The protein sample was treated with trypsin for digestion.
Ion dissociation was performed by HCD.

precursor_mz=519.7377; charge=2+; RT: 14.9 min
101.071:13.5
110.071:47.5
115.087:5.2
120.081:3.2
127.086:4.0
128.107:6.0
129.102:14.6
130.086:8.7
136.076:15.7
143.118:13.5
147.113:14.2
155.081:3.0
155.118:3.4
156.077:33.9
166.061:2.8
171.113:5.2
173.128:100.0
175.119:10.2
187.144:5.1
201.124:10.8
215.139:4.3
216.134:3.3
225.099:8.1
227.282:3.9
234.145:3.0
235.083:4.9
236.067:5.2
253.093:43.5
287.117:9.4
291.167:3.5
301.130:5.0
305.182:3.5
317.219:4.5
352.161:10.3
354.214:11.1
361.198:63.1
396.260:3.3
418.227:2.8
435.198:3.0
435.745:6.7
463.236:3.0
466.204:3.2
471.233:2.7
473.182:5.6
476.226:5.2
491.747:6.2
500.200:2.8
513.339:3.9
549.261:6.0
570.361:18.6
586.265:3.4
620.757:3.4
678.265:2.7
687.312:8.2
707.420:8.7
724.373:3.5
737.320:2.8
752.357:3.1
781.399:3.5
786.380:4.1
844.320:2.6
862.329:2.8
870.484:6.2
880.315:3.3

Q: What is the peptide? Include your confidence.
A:
* DHVTLGEMH - 99%

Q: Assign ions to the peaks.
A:
m/z 110.07: imm(H)
m/z 253.09: b2
m/z 156.08: y1
m/z 352.16: b3
m/z 287.12: y2
m/z 687.31: y6
m/z 225.10: a2
m/z 473.18: y4
m/z 235.08: b2-18
m/z 786.38: y7
m/z 586.27: y5
m/z 752.36: b7
m/z 435.20: b4-18